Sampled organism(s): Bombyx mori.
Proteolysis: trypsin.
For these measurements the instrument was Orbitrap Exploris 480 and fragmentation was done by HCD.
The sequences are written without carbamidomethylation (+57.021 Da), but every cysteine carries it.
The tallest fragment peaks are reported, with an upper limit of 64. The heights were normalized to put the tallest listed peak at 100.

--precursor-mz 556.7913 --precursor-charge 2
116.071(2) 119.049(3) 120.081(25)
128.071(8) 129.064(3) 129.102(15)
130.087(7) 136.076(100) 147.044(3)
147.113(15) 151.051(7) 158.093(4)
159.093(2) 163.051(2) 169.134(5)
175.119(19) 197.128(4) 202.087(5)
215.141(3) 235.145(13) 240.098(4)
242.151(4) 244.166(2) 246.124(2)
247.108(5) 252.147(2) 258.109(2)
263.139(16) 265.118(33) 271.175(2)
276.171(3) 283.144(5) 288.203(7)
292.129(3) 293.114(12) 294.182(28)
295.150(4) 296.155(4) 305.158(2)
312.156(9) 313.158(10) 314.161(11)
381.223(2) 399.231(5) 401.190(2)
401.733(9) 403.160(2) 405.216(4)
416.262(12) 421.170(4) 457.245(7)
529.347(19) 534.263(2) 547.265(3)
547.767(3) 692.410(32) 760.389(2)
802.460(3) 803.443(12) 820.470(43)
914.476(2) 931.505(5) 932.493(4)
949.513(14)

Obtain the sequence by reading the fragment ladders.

With a charge of 2+, the precursor at m/z 556.7913 amounts to 1111.568 Da as a neutral molecule.

The y series goes from the C-terminus, and its starting value is water plus a proton (19.018):
y1 175.119: +156.101 = R
y2 288.203: +113.084 = L/I
y3 416.262: +128.059 = Q
y4 529.347: +113.085 = L/I
y5 692.410: +163.063 = Y
y6 820.470: +128.060 = Q
y7 949.513: +129.043 = E
Last y -> MH+ (whole peptide): 163.06 = Y

b ladder (N-terminus first), start = proton (1.007):
b2 293.114: +292.107 = a gap that may be E + Y (this step gives no order)
b3 421.170: +128.056 = Q

The peptide that matches is YEQYLQIR, with a calculated mass of 1111.566 Da. Caveat: nothing in these steps tells L from I.

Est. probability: 0.99
Identified fragments: 136.08 (immonium Y) | 158.09 (y1-NH3) | 175.12 (y1) | 240.10 (int(EQ-H2O)) | 242.15 (int(LQ)) | 258.11 (int(EQ)) | 265.12 (a2) | 271.18 (y2-NH3) | 288.20 (y2) | 292.13 (int(QY)) | 293.11 (b2) | 399.23 (y3-NH3) | 403.16 (b3-H2O) | 405.22 (int(QYL)) | 416.26 (y3) | 421.17 (b3) | 529.35 (y4) | 692.41 (y5) | 803.44 (y6-NH3) | 820.47 (y6) | 931.51 (y7-H2O) | 932.49 (y7-NH3) | 949.51 (y7)